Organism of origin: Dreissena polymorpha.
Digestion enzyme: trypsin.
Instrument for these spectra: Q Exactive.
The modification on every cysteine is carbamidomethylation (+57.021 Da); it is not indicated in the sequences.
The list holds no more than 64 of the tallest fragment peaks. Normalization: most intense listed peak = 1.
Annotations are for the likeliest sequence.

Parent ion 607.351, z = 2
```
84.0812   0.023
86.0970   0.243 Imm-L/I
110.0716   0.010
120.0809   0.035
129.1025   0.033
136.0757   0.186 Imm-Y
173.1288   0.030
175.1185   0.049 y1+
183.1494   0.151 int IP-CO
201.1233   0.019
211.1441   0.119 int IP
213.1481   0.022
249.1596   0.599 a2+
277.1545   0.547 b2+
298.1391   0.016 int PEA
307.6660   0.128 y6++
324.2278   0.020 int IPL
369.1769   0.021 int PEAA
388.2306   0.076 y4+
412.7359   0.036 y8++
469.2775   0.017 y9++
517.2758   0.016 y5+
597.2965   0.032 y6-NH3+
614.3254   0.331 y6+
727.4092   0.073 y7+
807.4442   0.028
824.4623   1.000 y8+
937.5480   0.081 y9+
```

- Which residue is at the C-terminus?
  Arginine, written R.

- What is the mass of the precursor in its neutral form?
  1212.687 Da. Working: subtract the proton mass 1.00728 from the m/z, then multiply by 2.

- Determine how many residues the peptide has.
  Residue count: 11.

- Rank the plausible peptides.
  IYIPLPEAAAR (prob. 0.99)

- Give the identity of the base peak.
  The peak at m/z 824.4623 comes from y8+, that is, the last 8 residues (PLPEAAAR), charge 1+.

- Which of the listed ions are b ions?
  b2.

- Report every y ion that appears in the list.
  y1, y4, y5, y6, y7, y8 and y9.

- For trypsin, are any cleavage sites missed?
  No.